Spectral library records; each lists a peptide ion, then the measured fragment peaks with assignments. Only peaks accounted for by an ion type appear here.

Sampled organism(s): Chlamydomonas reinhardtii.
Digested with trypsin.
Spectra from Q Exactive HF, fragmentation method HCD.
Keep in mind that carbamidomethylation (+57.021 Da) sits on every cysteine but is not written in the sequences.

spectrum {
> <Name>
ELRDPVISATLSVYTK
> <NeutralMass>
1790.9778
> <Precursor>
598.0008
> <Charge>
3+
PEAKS
[129.102,15] <y1-H2O>
[130.086,8] <y1-NH3>
[131.082,12] <SA-CO internal>
[136.076,36] <Imm-Y>
[147.113,17] <y1>
[159.077,9] <SA internal>
[169.133,8] <PV-CO internal>
[173.128,11] <IS-CO internal>
[183.113,13] <IS-H2O internal>
[197.129,7] <PV internal>
[201.123,67] <IS internal>
[215.139,11] <a2>
[248.160,21] <y2>
[306.161,9] <b5^2>
[411.224,32] <y3>
[496.249,14] <b4-H2O>
[510.294,12] <y4>
[514.261,19] <b4>
[593.303,12] <b5-H2O>
[611.312,24] <b5>
[682.386,32] <b13-H2O^2>
[692.373,12] <b6-H2O>
[693.373,18] <y6-NH3>
[710.387,100] <b6>
[795.472,12] <a7>
[806.452,8] <b7-NH3>
[811.454,22] <y7>
[823.465,19] <b7>
[882.504,12] <y8>
[951.513,9] <y9-H2O>
[969.508,22] <y9>
[1082.597,7] <b10>
}
Reliability: confident

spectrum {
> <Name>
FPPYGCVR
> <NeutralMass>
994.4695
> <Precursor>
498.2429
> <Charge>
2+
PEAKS
[120.081,57] <Imm-F>
[136.076,10] <Imm-Y>
[158.092,3] <y1-NH3>
[175.119,28] <y1>
[217.133,40] <a2>
[245.128,11] <b2>
[376.181,19] <y6^2>
[424.707,32] <y7^2>
[478.175,2] <PYGC internal>
[491.241,11] <y4>
[654.301,13] <y5>
[734.327,6] <y6-NH3>
[751.355,100] <y6>
}
Reliability: confident

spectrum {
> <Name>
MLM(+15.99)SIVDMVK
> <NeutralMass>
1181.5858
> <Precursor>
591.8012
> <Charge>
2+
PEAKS
[104.053,37] <Imm-M>
[129.102,10] <y1-H2O>
[130.086,9] <y1-NH3>
[147.113,20] <y1>
[173.130,9] <SI-CO internal>
[201.123,19] <SI internal>
[217.137,100] <a2>
[235.075,9] <M(+15.99)S internal>
[245.132,24] <b2>
[246.182,10] <y2>
[247.074,4] <DM internal>
[261.126,6] <LM(+15.99) internal>
[328.170,4] <b3-CH4SO>
[330.146,3] <LM(+15.99)S-H2O internal>
[346.143,8] <VDM internal>
[348.159,9] <LM(+15.99)S internal>
[377.222,13] <y3>
[392.166,7] <b3>
[415.219,6] <SIVD internal>
[461.190,3] <b4-H2O>
[492.248,14] <y4>
[791.431,28] <y7>
[874.471,21] <y8-CH4SO>
[938.467,13] <y8>
}
Reliability: confident

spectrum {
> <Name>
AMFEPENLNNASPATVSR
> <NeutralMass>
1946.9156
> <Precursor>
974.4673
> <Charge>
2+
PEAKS
[120.081,79] <Imm-F>
[175.090,40] <a2>
[175.119,17] <y1>
[199.107,9] <EP-CO internal>
[200.139,4] <NL-CO internal>
[203.085,79] <b2>
[227.103,26] <EP internal>
[228.134,4] <NL internal>
[244.093,5] <EN internal>
[249.123,15] <FE-CO internal>
[251.121,5] <MF-CO internal>
[262.151,40] <y2>
[277.118,51] <FE internal>
[279.116,7] <MF internal>
[341.146,41] <PEN internal>
[350.153,46] <b3>
[361.220,21] <y3>
[374.171,5] <FEP internal>
[408.158,6] <MFE internal>
[451.198,10] <a4>
[454.229,20] <PENL internal>
[462.266,17] <y4>
[479.195,11] <b4>
[568.270,10] <PENLN internal>
[613.327,4] <y6-NH3>
[630.356,91] <y6>
[717.389,67] <y7>
[726.857,15] <y14-NH3^2>
[735.369,37] <y14^2>
[788.425,47] <y8>
[802.303,6] <b7-NH3>
[902.467,38] <y9>
[999.488,9] <y10-NH3>
[1016.511,68] <y10>
[1129.599,25] <y11>
[1226.600,4] <y12-NH3>
[1243.637,29] <y12>
[1372.668,7] <y13>
[1452.708,11] <y14-NH3>
[1469.734,100] <y14>
}
Reliability: confident

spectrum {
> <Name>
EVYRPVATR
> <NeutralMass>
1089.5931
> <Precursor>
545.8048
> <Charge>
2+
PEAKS
[102.055,8] <a1>
[112.087,20] <Imm-R-NH3>
[136.076,52] <Imm-Y>
[157.108,7] <y1-H2O>
[158.092,24] <y1-NH3>
[175.119,100] <y1>
[201.123,89] <a2>
[211.108,7] <b2-H2O>
[229.118,25] <b2>
[259.139,15] <y2-NH3>
[268.165,7] <PVA internal>
[272.165,12] <y5^2>
[330.178,6] <y3-NH3>
[341.705,6] <y6-NH3^2>
[347.205,10] <y3>
[423.235,8] <y7-NH3^2>
[431.750,7] <y7^2>
[481.282,36] <y8^2>
[520.288,5] <a4>
[525.309,6] <y5-H2O>
[526.300,6] <y5-NH3>
[530.276,7] <b4-H2O>
[536.798,57] <prec-H2O^2>
[543.326,96] <y5>
[548.284,18] <b4>
[682.399,20] <y6-NH3>
[744.411,5] <b6>
[787.443,11] <a7>
[797.432,7] <b7-H2O>
[815.445,17] <b7>
[845.464,44] <y7-NH3>
[898.476,11] <b8-H2O>
[916.488,13] <b8>
}
Reliability: confident

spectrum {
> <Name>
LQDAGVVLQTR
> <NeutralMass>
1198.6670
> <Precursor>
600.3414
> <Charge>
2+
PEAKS
[101.071,39] <Imm-Q>
[112.087,20] <Imm-R-NH3>
[158.092,23] <y1-NH3>
[175.119,100] <y1>
[225.122,26] <b2-NH3>
[242.149,51] <b2>
[357.176,23] <b3>
[517.312,19] <y4>
[616.376,57] <y5>
[772.463,40] <y7>
[843.498,29] <y8>
[958.531,100] <y9>
}
Reliability: confident